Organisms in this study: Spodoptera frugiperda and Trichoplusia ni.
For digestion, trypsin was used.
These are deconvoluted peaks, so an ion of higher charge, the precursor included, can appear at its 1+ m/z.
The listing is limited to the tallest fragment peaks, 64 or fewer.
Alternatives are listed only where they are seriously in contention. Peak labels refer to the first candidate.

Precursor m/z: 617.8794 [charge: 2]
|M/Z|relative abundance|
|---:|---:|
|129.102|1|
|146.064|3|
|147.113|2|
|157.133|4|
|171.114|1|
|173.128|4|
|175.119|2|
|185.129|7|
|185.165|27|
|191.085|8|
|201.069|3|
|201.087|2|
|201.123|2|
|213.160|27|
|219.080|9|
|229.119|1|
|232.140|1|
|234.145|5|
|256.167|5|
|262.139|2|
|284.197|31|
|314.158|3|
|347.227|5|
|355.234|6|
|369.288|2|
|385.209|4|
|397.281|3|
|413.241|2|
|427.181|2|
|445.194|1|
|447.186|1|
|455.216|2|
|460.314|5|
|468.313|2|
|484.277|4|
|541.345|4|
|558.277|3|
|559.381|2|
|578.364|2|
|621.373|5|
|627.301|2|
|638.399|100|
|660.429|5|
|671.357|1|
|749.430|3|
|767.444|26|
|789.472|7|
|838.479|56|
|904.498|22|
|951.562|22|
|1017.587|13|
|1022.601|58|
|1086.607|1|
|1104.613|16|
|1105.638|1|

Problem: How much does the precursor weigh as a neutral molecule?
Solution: From (m/z − 1.00728) × 2 we get 1233.744 Da.

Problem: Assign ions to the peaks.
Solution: 157.133 = internal AL-CO | 171.114 = internal VA | 175.119 = y1 | 185.129 = internal AL | 185.165 = a2 | 201.087 = internal AE | 213.160 = b2 | 232.140 = y2 | 256.167 = internal ALA | 284.197 = b3 | 355.234 = internal VALA | 369.288 = a4 | 385.209 = internal ALAE | 397.281 = b4 | 541.345 = y5 | 621.373 = y6-NH3 | 638.399 = y6 | 749.430 = y7-H2O | 767.444 = y7 | 838.479 = y8 | 951.562 = y9 | 1022.601 = y10

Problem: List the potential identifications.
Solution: IVALAEPPVLGR
Match confidence: very strong, 99%

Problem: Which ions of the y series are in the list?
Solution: y1, y2, y5, y6, y7, y8, y9 and y10.